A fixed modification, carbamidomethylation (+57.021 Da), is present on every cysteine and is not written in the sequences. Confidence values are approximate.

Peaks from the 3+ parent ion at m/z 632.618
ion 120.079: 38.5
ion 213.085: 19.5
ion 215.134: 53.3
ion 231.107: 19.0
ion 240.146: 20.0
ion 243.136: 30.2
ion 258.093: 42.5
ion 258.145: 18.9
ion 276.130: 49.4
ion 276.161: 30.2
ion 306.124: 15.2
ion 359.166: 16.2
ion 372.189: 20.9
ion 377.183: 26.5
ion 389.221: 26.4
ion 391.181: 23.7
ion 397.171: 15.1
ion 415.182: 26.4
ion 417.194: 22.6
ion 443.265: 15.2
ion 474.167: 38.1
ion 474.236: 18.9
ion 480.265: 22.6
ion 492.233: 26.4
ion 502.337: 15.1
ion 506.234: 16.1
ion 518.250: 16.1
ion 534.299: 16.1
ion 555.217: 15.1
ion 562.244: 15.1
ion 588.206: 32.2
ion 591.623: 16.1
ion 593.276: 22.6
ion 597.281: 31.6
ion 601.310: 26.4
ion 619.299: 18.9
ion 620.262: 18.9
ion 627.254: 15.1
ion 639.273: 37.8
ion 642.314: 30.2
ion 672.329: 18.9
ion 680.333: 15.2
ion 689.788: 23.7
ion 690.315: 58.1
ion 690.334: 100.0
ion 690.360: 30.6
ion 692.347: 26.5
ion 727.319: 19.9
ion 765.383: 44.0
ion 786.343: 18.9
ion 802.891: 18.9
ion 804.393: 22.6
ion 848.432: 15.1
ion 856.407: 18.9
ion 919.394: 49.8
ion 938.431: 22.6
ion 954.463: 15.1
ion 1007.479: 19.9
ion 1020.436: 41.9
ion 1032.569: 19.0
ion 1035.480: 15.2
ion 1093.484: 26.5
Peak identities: 276.161 is y2 +EK | 391.181 is y3 +D | 492.233 is y4 +T | 593.276 is y5 +T | 690.334 is y6 +P | 919.394 is y8 +DN | 1020.436 is y9 +T | 639.273 is y11²⁺ +PC | 689.788 is y12²⁺ +T | 243.136 is b2 +EL | 619.299 is b5 +FQT | 258.145 is y2-H2O | 672.329 is y6-H2O | 372.189 is b3-H2O | 377.183 is int FQT | 415.182 is int PTTD | 474.167 is int PCTD | 474.236 is int FQTP | 588.206 is int PCTDN | 120.079 is immonium F
Putative peptide: ELFQTPCTDNPTTDEK
Confidence in the match: 0.99
Mods: only the fixed ones
Formula: C79H122N20O32S
Monoisotopic mass: 1894.8255 Da
Bonds covered: 10 of 15
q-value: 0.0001
From protein: Proliferation marker protein Ki-67 (MKI67, P46013)
Protein's organism: Homo sapiens
Measured neutral mass: 1894.832 Da

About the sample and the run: Organism: Homo sapiens. Shotgun proteome profiling of a human induced pluripotent stem cell line using a long monolithic silica C18 column without prefractionation. Replicate injections were measured to build a protein database; no experimental comparison is designed. The sample: material: induced pluripotent stem cells; strain: 32R1-P32. Proteins were subjected to digestion with trypsin. For these measurements the instrument was TripleTOF 5600.